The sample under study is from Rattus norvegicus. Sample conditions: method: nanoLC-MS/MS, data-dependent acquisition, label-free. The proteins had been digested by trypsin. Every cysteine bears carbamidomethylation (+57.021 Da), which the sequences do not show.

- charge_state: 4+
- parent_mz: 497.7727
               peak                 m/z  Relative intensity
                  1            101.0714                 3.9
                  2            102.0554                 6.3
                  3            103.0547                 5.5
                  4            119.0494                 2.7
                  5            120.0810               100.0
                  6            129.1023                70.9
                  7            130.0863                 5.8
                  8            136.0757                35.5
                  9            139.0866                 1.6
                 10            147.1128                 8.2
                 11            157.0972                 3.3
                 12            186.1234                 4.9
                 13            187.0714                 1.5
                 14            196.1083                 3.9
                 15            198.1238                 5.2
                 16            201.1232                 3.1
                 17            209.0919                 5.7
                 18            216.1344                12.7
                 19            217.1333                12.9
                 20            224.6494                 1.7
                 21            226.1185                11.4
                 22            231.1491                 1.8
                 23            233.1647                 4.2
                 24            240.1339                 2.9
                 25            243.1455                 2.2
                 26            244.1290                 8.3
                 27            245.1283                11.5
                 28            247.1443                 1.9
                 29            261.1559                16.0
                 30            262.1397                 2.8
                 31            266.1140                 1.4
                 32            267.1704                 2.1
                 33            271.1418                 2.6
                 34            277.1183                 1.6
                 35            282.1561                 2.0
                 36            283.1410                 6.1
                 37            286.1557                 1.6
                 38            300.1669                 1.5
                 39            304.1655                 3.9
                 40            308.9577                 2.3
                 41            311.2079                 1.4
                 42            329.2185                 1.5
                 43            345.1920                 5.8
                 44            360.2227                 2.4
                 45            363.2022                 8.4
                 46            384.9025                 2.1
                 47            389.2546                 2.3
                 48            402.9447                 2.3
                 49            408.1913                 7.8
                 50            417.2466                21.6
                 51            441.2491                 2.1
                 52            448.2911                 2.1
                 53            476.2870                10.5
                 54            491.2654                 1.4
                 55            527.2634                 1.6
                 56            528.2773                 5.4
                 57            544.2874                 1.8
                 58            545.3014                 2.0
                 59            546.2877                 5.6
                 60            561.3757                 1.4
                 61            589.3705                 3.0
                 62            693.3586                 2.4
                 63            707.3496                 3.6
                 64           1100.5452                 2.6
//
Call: SKFLINGKPFYFQ(deam)GVNK
Match confidence: 98%
Modified residues: deamidation on Q13
Bond coverage: 11 of 16
Taxon: Rattus norvegicus
Precursor neutral mass: 1987.062 Da
Residues whose order the peaks leave open: S1-K2, N6-K8, P9-Y11
Interpreted peaks: y1 +K (147.1128), y2 +N (261.1559), y3 +V (360.2227), y4 +G (417.2466), y5 +Q(deam) (546.2877), y6 +F (693.3586), y9 +PFY (1100.5452), b2 +SK (216.1344), b3 +F (363.2022), b4 +L (476.2870), b5 +I (589.3705), y1-H2O (129.1023), y1-NH3 (130.0863), y2-H2O (243.1455), y2-NH3 (244.1290), b2-H2O (198.1238), b3-H2O (345.1920), a4 (448.2911), a5 (561.3757), int. GV (157.0972), int. GK (186.1234), int. Q(deam)G (187.0714), int. PF-CO (217.1333), int. PF (245.1283), int. GVN (271.1418), int. FQ(deam) (277.1183), int. NGK (300.1669), int. KFL (389.2546), int. PFY (408.1913), F immonium (120.0810), Y immonium (136.0757)